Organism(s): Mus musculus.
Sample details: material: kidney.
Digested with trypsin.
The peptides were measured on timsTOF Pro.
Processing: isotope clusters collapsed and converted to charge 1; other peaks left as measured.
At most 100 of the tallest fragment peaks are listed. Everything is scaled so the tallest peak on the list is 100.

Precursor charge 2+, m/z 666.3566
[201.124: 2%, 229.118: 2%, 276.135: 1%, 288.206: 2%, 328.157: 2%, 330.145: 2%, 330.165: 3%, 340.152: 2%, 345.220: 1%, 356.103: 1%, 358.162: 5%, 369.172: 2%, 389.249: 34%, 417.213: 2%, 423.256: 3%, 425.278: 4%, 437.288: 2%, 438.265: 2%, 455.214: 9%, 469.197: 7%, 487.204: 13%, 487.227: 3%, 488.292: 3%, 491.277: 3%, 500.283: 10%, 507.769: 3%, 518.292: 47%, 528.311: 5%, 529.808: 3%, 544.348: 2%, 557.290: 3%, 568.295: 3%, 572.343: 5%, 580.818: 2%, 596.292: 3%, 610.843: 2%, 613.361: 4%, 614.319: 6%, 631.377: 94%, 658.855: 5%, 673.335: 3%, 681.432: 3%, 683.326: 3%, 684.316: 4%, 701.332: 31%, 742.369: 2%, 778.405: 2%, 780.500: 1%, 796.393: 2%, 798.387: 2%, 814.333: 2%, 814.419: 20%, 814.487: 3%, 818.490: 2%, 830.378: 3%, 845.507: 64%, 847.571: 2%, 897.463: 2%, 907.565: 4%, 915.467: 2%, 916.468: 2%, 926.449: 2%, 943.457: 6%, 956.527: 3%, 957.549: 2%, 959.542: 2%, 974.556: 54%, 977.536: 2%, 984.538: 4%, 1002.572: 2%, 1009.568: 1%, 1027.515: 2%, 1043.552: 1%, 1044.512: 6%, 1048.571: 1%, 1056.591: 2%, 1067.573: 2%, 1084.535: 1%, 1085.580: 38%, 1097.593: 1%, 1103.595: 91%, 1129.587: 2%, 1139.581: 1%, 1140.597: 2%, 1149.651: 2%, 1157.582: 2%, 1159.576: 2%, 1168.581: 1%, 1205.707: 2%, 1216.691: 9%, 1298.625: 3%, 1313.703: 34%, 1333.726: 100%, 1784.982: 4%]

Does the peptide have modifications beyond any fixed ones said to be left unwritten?
Yes, as follows: hydroxyisobutyrylation on K5.

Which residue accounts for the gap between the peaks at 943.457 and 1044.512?
A gap of 101.055 fits threonine (T), residue mass 101.048.

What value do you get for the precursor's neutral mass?
It comes to 1330.699 Da, via (m/z − 1.00728) × 2.

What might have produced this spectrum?
DLEEK[+86.0368]LETLR, 90%

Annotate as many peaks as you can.
631.377	y(5)
1103.595	y(8)
845.507	y(6)
974.556	y(7)
518.292	y(4)
1085.580	y(8)-H2O
389.249	y(3)
701.332	b(5)
814.419	b(6)
487.204	b(4)
500.283	y(4)-H2O
1216.691	y(9)
469.197	b(4)-H2O
1044.512	b(8)
943.457	b(7)
358.162	b(3)
613.361	y(5)-H2O
684.316	b(5)-NH3
673.335	a(5)
683.326	b(5)-H2O
330.165	a(3)
956.527	y(7)-H2O
423.256	y(6)++
340.152	b(3)-H2O
229.118	b(2)
288.206	y(2)
926.449	b(7)-NH3
201.124	a(2)
1157.582	b(9)
916.468	a(7) M+1
796.393	b(6)-H2O
915.467	a(7)
1139.581	b(9)-H2O

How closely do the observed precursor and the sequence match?
Calculation gives m/z 666.3563, hence an error of +0.5 ppm.

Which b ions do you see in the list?
b2, b3, b4, b5, b6, b7, b8 and b9.

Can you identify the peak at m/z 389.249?
m/z 389.249 is assigned as y(3), that is, the last 3 residues (TLR), charge 1+.

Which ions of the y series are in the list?
y2, y3, y4, y5, y6, y7, y8 and y9.